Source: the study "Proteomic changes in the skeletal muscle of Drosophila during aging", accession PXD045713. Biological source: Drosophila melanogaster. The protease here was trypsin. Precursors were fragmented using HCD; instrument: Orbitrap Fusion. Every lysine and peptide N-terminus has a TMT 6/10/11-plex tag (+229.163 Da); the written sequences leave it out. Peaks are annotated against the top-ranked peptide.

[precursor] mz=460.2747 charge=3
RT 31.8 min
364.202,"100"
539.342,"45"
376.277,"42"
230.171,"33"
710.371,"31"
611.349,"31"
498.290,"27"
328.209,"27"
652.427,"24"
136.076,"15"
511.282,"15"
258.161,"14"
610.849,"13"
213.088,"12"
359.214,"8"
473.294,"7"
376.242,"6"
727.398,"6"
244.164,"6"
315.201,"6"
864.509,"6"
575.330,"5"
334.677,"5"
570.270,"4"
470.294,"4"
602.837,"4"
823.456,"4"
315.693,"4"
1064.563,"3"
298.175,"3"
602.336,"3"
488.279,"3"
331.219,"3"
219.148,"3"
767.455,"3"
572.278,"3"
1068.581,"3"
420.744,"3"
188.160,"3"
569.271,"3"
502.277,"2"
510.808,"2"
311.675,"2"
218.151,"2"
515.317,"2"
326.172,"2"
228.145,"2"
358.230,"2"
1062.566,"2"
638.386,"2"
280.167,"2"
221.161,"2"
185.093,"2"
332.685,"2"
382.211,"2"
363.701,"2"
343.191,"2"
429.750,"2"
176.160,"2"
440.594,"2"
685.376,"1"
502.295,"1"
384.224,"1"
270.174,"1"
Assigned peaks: 376.277 y1, 539.342 y2, 270.174 y2^2, 652.427 y3, 767.455 y4, 864.509 y5, 510.808 y6^2, 359.214 b1, 515.317 b2, 258.161 b2^2, 727.398 b4, 364.202 b4^2, 420.744 b5^2, 502.277 b6^2, 502.295 y6-17^2, 498.290 b2-17, 298.175 b3-17^2, 710.371 b4-17, 823.456 b5-17, 331.219 a1, 185.093 int PD-28, 213.088 int PD, 326.172 int PDI, 136.076 immonium Y, 230.171 whole tag
Best candidate: ERPDIYK
Assignment confidence: 99%
Not ruled out: -
PTMs: only the fixed ones; Theoretical neutral mass: 1377.8022 Da; Matched intensity: 67%; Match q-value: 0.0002; Source protein: mannose-6-phosphate isomerase (Mpi, Q9VH77); Position in protein: 100-106; Organism: Drosophila melanogaster; Neutral mass: 1377.802 Da; Residues the ladder does not order: none